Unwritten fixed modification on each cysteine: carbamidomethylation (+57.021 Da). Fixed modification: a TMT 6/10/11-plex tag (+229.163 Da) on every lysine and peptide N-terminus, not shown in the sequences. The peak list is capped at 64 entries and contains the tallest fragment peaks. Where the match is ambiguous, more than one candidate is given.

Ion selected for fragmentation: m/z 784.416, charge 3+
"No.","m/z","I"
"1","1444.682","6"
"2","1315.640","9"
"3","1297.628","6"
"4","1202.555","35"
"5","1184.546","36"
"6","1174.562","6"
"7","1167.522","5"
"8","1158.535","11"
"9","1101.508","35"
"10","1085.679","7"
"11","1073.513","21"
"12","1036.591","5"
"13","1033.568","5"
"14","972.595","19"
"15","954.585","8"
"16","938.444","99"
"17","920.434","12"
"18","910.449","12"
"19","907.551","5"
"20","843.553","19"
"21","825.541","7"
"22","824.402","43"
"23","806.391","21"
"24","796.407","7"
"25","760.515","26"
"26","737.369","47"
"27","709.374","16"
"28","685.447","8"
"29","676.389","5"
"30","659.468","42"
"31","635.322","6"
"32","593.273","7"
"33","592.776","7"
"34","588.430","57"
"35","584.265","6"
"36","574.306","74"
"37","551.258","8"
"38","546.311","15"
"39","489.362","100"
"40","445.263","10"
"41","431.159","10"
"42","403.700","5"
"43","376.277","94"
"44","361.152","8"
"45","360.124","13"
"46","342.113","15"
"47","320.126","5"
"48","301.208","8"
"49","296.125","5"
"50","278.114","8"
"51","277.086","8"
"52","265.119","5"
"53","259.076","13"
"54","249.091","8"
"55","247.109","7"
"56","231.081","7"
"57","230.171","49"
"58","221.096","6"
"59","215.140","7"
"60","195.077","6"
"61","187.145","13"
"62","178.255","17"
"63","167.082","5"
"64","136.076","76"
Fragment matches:
136.076	immonium Y
187.145	int. TI-CO
215.140	int. TI
221.096	int. M(+15.99)T-CO
230.171	whole tag
231.081	int. M(+15.99)T-H2O
247.109	int. YT-H2O
249.091	int. M(+15.99)T
259.076	int. EM(+15.99)-H2O
265.119	int. YT
277.086	int. EM(+15.99)
278.114	int. NY
301.208	b1
320.126	int. M(+15.99)TA
376.277	y1
445.263	b3
489.362	y2
546.311	a4
574.306	b4
588.430	y3
659.468	y4
709.374	a5
737.369	b5
760.515	y5
796.407	a6
806.391	b6-H2O
824.402	b6
843.553	y6-CH4SO
907.551	y6
910.449	a7
920.434	b7-H2O
938.444	b7
972.595	y7-CH4SO
1036.591	y7
1073.513	a8
1085.679	y8-CH4SO
1101.508	b8
1174.562	a9
1184.546	b9-H2O
1202.555	b9
1297.628	b10-H2O
1315.640	b10
1444.682	b11
Assignment: AGSEYSNYTIEM(+15.99)TAVLK, probability 99%
PTMs: oxidation on M12; Theoretical neutral mass: 2350.2132 Da; Intensity explained: 87%; Bond coverage: 15 of 16; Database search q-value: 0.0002; Taxon: Desulfitobacterium hafniense

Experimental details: Source species: Desulfitobacterium hafniense DCB-2. The sample: strain: DCB-2; material: cells; extract: OFF-Gel peptide fraction; fraction: 02. The enzyme used for digestion was trypsin. Measured on Orbitrap Fusion Lumos (HCD).